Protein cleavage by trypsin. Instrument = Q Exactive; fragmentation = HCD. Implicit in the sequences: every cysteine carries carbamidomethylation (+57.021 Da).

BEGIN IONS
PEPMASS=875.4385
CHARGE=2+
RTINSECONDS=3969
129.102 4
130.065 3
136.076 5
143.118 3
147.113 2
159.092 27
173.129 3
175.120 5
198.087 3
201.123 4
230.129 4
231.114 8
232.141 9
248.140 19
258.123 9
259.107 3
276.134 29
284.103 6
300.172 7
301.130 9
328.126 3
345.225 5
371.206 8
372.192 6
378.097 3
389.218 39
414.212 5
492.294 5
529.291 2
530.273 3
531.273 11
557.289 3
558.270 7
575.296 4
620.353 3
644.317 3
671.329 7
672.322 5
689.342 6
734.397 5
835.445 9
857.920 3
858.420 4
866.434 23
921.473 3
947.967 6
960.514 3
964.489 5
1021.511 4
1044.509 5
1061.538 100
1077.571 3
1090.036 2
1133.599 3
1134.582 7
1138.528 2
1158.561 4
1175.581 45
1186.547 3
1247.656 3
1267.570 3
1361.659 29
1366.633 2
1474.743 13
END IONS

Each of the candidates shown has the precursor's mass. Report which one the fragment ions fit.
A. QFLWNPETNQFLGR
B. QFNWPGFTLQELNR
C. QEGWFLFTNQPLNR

Candidate A. Compare the matched b and y ions: 17 for A, 4 for B and 1 for C.

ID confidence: very strong, 99%
Ion assignments:
175.12	y1
232.14	y2
345.23	y3
492.29	y4
620.35	y5
734.40	y6
835.45	y7
964.49	y8
1061.54	y9
531.27	y9(2+)
1175.58	y10
1361.66	y11
1474.74	y12
276.13	b2
389.22	b3
575.30	b4
689.34	b5
1044.51	y9-NH3
1158.56	y10-NH3
258.12	b2-H2O
259.11	b2-NH3
371.21	b3-H2O
372.19	b3-NH3
557.29	b4-H2O
558.27	b4-NH3
671.33	b5-H2O
248.14	a2
866.43	precursor-H2O(2+)
300.17	int(LW)
301.13	int(WN)
414.21	int(LWN)
159.09	Imm-W